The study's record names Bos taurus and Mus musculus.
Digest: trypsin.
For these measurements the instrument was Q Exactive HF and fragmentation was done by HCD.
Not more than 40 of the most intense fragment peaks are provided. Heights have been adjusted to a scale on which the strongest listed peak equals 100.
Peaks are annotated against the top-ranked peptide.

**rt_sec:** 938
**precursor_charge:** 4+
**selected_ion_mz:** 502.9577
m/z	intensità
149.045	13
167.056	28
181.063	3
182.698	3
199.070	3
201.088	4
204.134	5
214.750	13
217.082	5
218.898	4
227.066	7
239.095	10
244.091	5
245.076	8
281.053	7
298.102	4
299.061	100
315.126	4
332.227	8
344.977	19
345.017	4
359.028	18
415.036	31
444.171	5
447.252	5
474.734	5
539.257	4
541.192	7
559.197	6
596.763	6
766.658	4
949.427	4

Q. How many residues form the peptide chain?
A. The peptide has 17 residues.

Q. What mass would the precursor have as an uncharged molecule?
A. 2007.802 Da; that is (m/z − 1.00728) times 4.

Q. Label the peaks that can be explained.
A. 204.134 is y_2 +GK, 332.227 is y_3 +K, 447.252 is y_4 +D, 474.734 is y_8++, 539.257 is y_9++ +E, 596.763 is y_10++ +D, 244.091 is b_2 +QD, 315.126 is b_3 +A, 444.171 is b_4 +E, 559.197 is b_5 +D, 227.066 is b_2-NH3, 298.102 is b_3-NH3, 541.192 is b_5-H2O

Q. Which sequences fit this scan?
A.
1) QDAEDEEDEEDEKDKGK	0.99

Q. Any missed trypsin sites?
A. The enzyme failed to cut after K13 and K15, giving a count of 2.

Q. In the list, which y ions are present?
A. y2, y3, y4, y8, y9 and y10.

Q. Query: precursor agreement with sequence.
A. The m/z should be 502.9580 in theory, so the error is -0.6 ppm.

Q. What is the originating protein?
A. Nuclear migration protein nudC (Nudc, O35685, Mus musculus), residues 143 to 159.